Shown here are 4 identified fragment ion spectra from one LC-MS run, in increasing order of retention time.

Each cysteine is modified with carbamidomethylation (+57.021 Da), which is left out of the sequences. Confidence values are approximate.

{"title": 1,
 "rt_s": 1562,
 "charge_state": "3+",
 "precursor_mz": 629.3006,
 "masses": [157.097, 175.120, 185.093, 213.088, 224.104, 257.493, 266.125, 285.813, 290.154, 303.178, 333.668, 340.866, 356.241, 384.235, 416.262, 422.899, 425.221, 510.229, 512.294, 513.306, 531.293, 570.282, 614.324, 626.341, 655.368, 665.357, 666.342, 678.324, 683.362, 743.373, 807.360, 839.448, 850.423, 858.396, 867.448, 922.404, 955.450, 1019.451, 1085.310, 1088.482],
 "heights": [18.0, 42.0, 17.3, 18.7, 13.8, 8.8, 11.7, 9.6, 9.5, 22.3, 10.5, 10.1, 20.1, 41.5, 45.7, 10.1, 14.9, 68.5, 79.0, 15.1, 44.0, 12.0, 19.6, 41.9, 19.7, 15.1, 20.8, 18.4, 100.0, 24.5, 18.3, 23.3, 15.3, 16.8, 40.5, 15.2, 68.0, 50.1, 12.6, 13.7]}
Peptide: RQVQNGPSPDEM(+15.99)DIQR - 99%
Labelled peaks: {"b6": 683.362, "b4": 512.294, "y8^2+": 510.229, "y8-CH4SO": 955.450, "y8": 1019.451, "y3": 416.262, "y4": 531.293, "y1": 175.120, "b5": 626.341, "b3": 384.235, "b8": 867.448, "y6-CH4SO": 743.373, "a8": 839.448, "y2": 303.178, "b6-NH3": 666.342, "a3": 356.241, "a6": 655.368, "y5-CH4SO": 614.324, "int. PD": 213.088, "y5": 678.324, "y6": 807.360, "int. PS-CO": 157.097, "int. PS": 185.093, "y7-CH4SO": 858.396, "b8-NH3": 850.423, "y7": 922.404, "b6-H2O": 665.357, "b8-H2O^2+": 425.221, "y9-H2O": 1088.482, "b6-NH3^2+": 333.668}

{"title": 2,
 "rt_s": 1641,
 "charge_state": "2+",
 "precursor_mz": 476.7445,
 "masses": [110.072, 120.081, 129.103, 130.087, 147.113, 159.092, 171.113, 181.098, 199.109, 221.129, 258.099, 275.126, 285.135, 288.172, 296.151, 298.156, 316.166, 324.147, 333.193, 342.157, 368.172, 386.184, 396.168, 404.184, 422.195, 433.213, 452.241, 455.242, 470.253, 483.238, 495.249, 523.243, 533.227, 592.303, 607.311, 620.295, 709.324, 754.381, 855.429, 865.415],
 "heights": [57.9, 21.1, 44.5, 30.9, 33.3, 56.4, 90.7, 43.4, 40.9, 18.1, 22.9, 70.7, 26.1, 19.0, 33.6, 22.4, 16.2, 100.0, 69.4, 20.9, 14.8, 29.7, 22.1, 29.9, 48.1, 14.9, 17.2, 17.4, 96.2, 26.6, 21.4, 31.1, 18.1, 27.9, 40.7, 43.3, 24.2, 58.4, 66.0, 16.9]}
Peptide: PTFHHWK - 99%
Labelled peaks: {"int. HW": 324.147, "y3": 470.253, "a2": 171.113, "int. HH": 275.126, "y2": 333.193, "y6": 855.429, "y5": 754.381, "Imm-H": 110.072, "Imm-W": 159.092, "int. FHH": 422.195, "y1-H2O": 129.103, "b2-H2O": 181.098, "b5": 620.295, "b2": 199.109, "y4": 607.311, "int. HW-CO": 296.151, "y1": 147.113, "int. TFHH": 523.243, "y1-NH3": 130.087, "int. TFH": 386.184, "a5": 592.303, "b4": 483.238, "int. FH": 285.135, "Imm-F": 120.081, "a4": 455.242, "y3-H2O": 452.241, "y2-NH3": 316.166, "int. TFH-H2O": 368.172}

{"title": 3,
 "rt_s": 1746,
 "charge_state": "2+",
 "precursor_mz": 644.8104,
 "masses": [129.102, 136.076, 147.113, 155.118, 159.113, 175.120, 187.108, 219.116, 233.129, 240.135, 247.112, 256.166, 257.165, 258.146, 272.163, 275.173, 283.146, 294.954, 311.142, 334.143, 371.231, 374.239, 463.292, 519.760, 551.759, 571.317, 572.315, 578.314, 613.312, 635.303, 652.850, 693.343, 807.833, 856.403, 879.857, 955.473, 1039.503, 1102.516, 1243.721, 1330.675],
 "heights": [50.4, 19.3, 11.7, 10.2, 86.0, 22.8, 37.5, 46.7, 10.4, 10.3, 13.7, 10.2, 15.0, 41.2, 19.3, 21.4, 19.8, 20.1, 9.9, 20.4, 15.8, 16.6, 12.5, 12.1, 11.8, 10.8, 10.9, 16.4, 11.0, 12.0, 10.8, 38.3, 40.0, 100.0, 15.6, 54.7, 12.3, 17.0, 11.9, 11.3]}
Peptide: SVM(+15.99)VYDDTSKK - 99%
Labelled peaks: {"y7": 856.403, "a2": 159.113, "y8": 955.473, "y1-H2O": 129.102, "int. VM(+15.99)-CO": 219.116, "y6": 693.343, "b2": 187.108, "b3": 334.143, "Imm-Y": 136.076, "y9": 1102.516, "y5": 578.314, "int. VM(+15.99)": 247.112, "y4": 463.292, "y9-CH4SO^2+": 519.760, "y9^2+": 551.759, "y1": 147.113}

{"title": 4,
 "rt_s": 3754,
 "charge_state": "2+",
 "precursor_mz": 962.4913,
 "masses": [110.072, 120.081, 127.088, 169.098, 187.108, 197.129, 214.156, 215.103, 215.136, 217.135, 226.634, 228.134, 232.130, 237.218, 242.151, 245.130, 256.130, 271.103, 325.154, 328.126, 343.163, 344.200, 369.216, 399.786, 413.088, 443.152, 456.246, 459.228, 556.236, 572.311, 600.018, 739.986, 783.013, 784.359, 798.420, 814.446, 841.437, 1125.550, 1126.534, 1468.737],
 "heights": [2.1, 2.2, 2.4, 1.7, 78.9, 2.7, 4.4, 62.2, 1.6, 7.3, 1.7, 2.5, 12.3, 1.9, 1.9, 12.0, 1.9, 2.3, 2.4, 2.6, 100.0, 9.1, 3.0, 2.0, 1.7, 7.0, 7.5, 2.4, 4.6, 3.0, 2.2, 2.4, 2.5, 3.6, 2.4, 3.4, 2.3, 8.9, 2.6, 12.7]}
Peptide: DVQIPFVVELEVLDGHD - 99%
Labelled peaks: {"b3": 343.163, "a2": 187.108, "b2": 215.103, "y13": 1468.737, "int. PF": 245.130, "int. PFV": 344.200, "y10": 1125.550, "b4": 456.246, "int. PF-CO": 217.135, "y4": 443.152, "y5": 556.236, "int. QI-CO": 214.156, "y7": 784.359, "int. PFVVE": 572.311, "y3": 328.126, "int. VQ": 228.134, "b3-H2O": 325.154, "y2": 271.103, "Imm-F": 120.081, "Imm-H": 110.072, "int. QI": 242.151}

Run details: Origin (species): Homo sapiens. Fragmentation method: HCD.